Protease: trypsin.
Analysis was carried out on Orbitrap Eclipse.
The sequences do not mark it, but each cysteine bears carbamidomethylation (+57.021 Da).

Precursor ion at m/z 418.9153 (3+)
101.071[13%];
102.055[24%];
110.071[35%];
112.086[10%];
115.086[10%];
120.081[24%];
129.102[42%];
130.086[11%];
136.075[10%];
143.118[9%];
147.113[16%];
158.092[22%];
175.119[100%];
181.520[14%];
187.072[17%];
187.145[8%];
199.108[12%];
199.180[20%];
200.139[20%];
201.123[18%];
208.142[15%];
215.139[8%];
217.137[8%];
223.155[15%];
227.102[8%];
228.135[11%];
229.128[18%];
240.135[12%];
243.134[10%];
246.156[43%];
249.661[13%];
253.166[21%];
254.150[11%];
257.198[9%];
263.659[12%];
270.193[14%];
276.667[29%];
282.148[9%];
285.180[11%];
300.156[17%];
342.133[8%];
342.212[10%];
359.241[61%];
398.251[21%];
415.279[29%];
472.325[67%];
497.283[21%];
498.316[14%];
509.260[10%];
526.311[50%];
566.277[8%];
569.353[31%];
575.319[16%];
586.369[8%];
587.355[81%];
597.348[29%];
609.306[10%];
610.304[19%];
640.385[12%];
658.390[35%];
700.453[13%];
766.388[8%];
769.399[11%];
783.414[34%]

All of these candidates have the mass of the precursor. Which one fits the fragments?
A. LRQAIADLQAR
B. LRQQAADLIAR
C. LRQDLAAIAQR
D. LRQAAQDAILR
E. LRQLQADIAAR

B
Matched b and y fragment ions: 4 for A, 12 for B, 3 for C, 6 for D and 4 for E.

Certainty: very high
Marked peaks: immonium Q (101.071) | immonium R-NH3 (112.086) | y1-NH3 (158.092) | y1 (175.119) | internal AD (187.072) | y2-NH3 (229.128) | y2 (246.156) | b2-NH3 (253.166) | b4++ (263.659) | b2 (270.193) | internal ADL (300.156) | y3-NH3 (342.212) | y3 (359.241) | b3 (398.251) | y4 (472.325) | a4 (498.316) | b4 (526.311) | a5 (569.353) | y5 (587.355) | b5 (597.348) | y6-H2O (640.385) | y6 (658.390) | b7-NH3 (766.388) | b7 (783.414)